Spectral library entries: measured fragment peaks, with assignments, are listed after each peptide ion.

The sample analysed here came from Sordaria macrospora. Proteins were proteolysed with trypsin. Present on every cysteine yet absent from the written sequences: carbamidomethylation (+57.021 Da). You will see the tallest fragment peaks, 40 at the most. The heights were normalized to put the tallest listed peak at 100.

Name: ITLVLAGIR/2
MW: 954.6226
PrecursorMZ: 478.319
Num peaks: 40
69.0704 3
72.0811 2 imm. V
79.5604 1
86.0968 100 imm. L/I
87.3198 1
126.4553 1
126.4911 1
142.1225 13
152.1067 3
158.0922 2 y1-NH3
169.1327 3
175.1190 11 y1
185.1645 16 LV-CO internal
187.1438 49 a2
197.1282 25 b2-H2O
213.1595 9 LV internal
215.1384 34 b2
296.1943 2 TLV-H2O internal
301.7858 3
310.2126 31 b3-H2O
314.2056 6 TLV internal
326.2458 1 LVL internal
328.2265 2 b3
345.2229 13 y3
355.2274 1
375.5075 1
399.2360 4 y4-NH3
399.2929 5 a4
409.2841 1 b4-H2O
416.2616 31 y4
427.2900 3 b4
454.2973 2
480.4348 1
512.3167 2 y5-NH3
529.3458 80 y5
628.4136 64 y6
741.3441 1
741.4962 79 y7
842.5443 31 y8
852.5217 3
Posterior probability: 0.99

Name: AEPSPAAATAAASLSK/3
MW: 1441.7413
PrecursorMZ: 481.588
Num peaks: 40
102.0539 28 imm. E
120.0808 38
129.1021 14 y1-H2O
141.1020 12 PA-CO internal
145.0972 14
147.1128 13 y1
155.0814 28
157.0973 20 PS-CO internal
157.1334 37
169.0970 24 PA internal
173.0919 100 a2
185.0919 28 PS internal
185.1283 11
191.1176 11
201.0869 57 b2
234.1441 27 y2
240.1340 24 PAA internal
289.6493 14
311.1709 27 PAAA internal
347.2272 11 y3
353.1812 21 PSPA internal
408.8903 12
424.2192 17 PSPAA internal
434.2599 27 y4
495.2566 18 PSPAAA internal
505.2979 38 y5
520.7905 31 y12-H2O^2
529.7936 20 y12^2
576.3345 80 y6
578.2941 24
624.2991 13 b7
647.3718 55 y7
649.3226 29
748.4193 36 y8
819.4531 24 y9
872.4818 27 y10-H2O
890.4921 25 y10
925.4730 75
961.5295 12 y11
1058.5791 15 y12
Posterior probability: 0.99

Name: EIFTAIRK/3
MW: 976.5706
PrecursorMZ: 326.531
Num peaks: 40
72.0811 7
74.0606 5 y1^2
84.0446 14 imm. E-H2O
84.0810 4 imm. K-NH3
86.0967 34 imm. L/I
90.8059 2
95.3988 3
110.0716 3
120.0807 100 imm. F
126.4186 2
126.4335 4
126.4427 3
126.4541 2
129.0659 24
129.1023 5 y1-H2O
145.0970 9 TA-CO internal
147.1120 3 y1
159.8055 3
160.0004 2
173.0913 3 TA internal
174.9913 2
176.1063 18
197.1281 72
198.7995 3
198.8197 3
207.4164 2
215.1382 14 a2
221.1281 20 FT-CO internal
231.1127 4 FT-H2O internal
249.1220 3 FT internal
294.6941 9 y5^2
303.2157 3 y2
359.2395 8
416.2986 18 y3
487.3337 52 y4
546.5477 3
588.3818 38 y5
598.3689 8
826.4318 4
1013.6476 4
Posterior probability: 0.99

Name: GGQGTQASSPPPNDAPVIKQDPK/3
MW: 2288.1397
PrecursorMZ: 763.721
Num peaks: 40
157.0959 4
226.1553 11 y2-H2O
243.1081 9 b3
244.1653 100 y2
269.1243 6
300.1295 5 b4
327.1291 6 PND internal
366.1399 8
371.1619 8
372.1863 4 KQD internal
383.1673 5 b5-H2O
384.1530 4 b5-NH3
401.1765 5 b5
424.1813 6 PPND internal
494.1990 9
511.2227 8 b6-H2O
521.2346 18 PPPND internal
582.2662 10 b7-H2O
615.3459 7 y5
681.3938 15 PVIKQD internal
709.8730 5
710.3918 14
728.4241 8 y6
738.3124 6
739.3012 5
752.4246 8
758.9148 18
924.5510 27 y8
995.5866 13 y9
1078.5416 10
1175.6045 14
1272.6508 20
1273.6632 24
1321.7186 12 y12
1322.7020 14
1418.7646 19 y13
1446.7000 5
1515.8187 43 y14
1516.7971 6
1518.7336 6
Posterior probability: 0.99

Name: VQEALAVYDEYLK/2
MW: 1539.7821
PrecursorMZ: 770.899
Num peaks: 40
117.1023 33
136.0758 5 imm. Y
147.1125 8 y1
194.0808 7
196.7109 5
200.1388 5 a2
201.0870 7 EA internal
211.1071 40 b2-NH3
228.1339 88 b2
258.1077 14 QE internal
260.1967 8 y2
296.1612 5 EAL-H2O internal
312.1179 8
314.1704 8 EAL internal
329.1443 20 QEA internal
357.1765 37 b3
385.2067 6 EALA internal
408.1387 14 YDE internal
411.1879 5 b4-NH3
423.2590 17 y3
425.2020 9
428.2141 21 b4
442.2280 7 QEAL internal
484.2776 5
496.2415 7
552.3026 21 y4
571.2034 7 YDEY internal
578.2437 6
667.3298 18 y5
712.3572 6 y12-H2O^2
830.3878 54 y6
854.3888 6
929.4608 46 y7
1000.4967 100 y8
1113.5776 47 y9
1184.6221 44 y10
1295.6406 11 y11-H2O
1313.6633 78 y11
1314.6453 6
1424.6738 9
Posterior probability: 0.99

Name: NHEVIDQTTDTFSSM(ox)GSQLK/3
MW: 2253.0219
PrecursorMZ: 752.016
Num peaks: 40
185.0921 9
217.0813 14 TD internal
221.1286 10
229.1184 5 EV internal
235.0822 10 b2-NH3
244.0932 9 DQ internal
252.1091 40 b2
260.1977 12 y2
300.1183 16 TTD-H2O internal
301.7870 6
318.1279 6 TTD internal
370.2472 4 y3-H2O
381.1499 32 b3
388.2548 4 y3
463.1908 8 b4-NH3
480.2199 47 b4
532.3098 31 y5
593.3038 52 b5
679.3405 15 y6
702.3746 22 y7-CH4SO
708.3314 47 b6
725.3528 5
766.3745 38 y7
789.4144 47
836.3852 49 b7
853.4066 100 y8
919.4241 20 b8-H2O
936.4711 13 y9-CH4SO
937.4594 18 y17^2
938.4503 9
1000.4719 28 y9
1001.4897 21
1037.5128 18
1101.5117 22 y10
1152.5499 6 y11-CH4SO
1153.5380 23
1216.5447 22 y11
1236.5350 20 b11-H2O
1254.5565 6 b11
1317.5690 4
Posterior probability: 0.99